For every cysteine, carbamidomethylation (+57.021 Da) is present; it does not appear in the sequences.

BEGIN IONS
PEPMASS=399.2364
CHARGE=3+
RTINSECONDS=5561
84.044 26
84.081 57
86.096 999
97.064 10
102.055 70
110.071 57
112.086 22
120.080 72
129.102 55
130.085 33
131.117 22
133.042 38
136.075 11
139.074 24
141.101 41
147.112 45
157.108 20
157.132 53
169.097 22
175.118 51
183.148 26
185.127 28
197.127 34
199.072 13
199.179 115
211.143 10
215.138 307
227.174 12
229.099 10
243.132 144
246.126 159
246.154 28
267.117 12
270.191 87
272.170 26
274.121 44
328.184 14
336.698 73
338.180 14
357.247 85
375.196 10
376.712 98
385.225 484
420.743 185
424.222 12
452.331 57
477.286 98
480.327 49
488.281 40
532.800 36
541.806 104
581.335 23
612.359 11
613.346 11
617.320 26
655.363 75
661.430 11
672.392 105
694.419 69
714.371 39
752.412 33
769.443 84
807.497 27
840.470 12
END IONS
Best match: LEIAPPFRPR (0.99)
Chemical formula: C56H90N16O13
Calculated monoisotopic mass: 1194.6873 Da
Precursor mass error: +0.0 ppm
Intensity explained: 70%
Backbone bonds with an ion: 7 of 9
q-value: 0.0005
Taxon: Mus musculus
Order taken from the database: P6-R8
Ion assignments:
- y1, 175.12
- y2, 272.17
- y5, 672.39
- y5++, 336.70
- y6, 769.44
- y6++, 385.23
- y7++, 420.74
- y8++, 477.29
- y9++, 541.81
- b2, 243.13
- y1-H2O, 157.11
- y5-NH3, 655.36
- y5-NH3++, 328.18
- y6-NH3, 752.41
- y6-NH3++, 376.71
- y9-H2O++, 532.80
- a2, 215.14
- internal-AP-CO, 141.10
- internal-IA-CO, 157.13
- internal-AP, 169.10
- internal-IA, 185.13
- immonium E-H2O, 84.04
- immonium L/I, 86.10
- immonium E, 102.06
- immonium R-NH3, 112.09
- immonium F, 120.08

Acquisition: The sample was taken from Mus musculus. Sample details: treatment: proximity labeling with Lamp1 bait. The digest was prepared with trypsin. The peptide ions were fragmented by HCD; the mass spectrometer was Q Exactive.